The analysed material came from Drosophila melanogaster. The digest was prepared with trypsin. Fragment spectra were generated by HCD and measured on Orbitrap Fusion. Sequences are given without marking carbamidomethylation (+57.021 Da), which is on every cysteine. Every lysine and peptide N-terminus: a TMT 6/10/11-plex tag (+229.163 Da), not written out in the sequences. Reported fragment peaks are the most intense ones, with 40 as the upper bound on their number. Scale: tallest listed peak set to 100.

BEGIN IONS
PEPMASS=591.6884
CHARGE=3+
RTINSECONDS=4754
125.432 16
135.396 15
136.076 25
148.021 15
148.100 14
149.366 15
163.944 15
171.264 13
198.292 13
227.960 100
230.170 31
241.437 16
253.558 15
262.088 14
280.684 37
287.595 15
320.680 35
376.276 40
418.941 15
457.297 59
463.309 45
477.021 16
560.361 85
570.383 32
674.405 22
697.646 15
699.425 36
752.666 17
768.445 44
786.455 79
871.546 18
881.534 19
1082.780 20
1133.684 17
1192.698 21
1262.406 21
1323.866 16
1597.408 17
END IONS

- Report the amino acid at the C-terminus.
  K (lysine).

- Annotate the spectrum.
  376.276 y1+ +K | 463.309 y2+ +S | 560.361 y3+ +P | 280.684 y3++ | 674.405 y4+ +N | 457.297 b2+ +NL | 570.383 b3+ +I | 699.425 b4+ +E | 786.455 b5+ +S | 768.445 b5-H2O+ | 881.534 b6-H2O+ | 230.170 tag ion

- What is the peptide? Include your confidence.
  NLIESLVTNPSK 0.99